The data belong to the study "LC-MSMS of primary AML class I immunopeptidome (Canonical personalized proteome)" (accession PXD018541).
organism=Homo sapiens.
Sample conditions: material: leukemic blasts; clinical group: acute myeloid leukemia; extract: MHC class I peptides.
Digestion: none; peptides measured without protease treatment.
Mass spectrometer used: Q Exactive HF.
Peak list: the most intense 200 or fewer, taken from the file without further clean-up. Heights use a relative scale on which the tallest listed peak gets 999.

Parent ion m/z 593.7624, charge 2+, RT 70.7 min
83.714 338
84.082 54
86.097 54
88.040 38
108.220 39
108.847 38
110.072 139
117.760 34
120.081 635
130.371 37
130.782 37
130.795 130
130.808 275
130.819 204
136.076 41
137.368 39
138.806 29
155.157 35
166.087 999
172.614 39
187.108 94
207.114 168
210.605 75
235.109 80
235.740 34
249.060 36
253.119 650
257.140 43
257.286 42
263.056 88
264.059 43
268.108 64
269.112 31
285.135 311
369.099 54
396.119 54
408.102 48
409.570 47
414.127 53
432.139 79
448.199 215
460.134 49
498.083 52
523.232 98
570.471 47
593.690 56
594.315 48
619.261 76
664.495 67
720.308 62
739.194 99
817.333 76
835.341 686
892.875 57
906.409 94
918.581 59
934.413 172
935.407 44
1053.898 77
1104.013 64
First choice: FHYNGTDVSF (99%)
Modified residues: none
Formula: C55H71N13O17
Calculated monoisotopic mass: 1185.5091 Da
Precursor error: +1.0 ppm
Intensity explained: 59%
Bonds covered: 7 of 9
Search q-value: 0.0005
Neutral mass: 1185.510 Da
Annotated peaks: 166.09 is y1 | 253.12 is y2 | 285.14 is b2 | 448.20 is b3 | 619.26 is b5 | 720.31 is b6 | 835.34 is b7 | 934.41 is b8 | 235.11 is y2-H2O | 817.33 is b7-H2O | 257.14 is a2 | 906.41 is a8 | 187.11 is internal VS | 88.04 is D immonium | 110.07 is H immonium | 120.08 is F immonium | 136.08 is Y immonium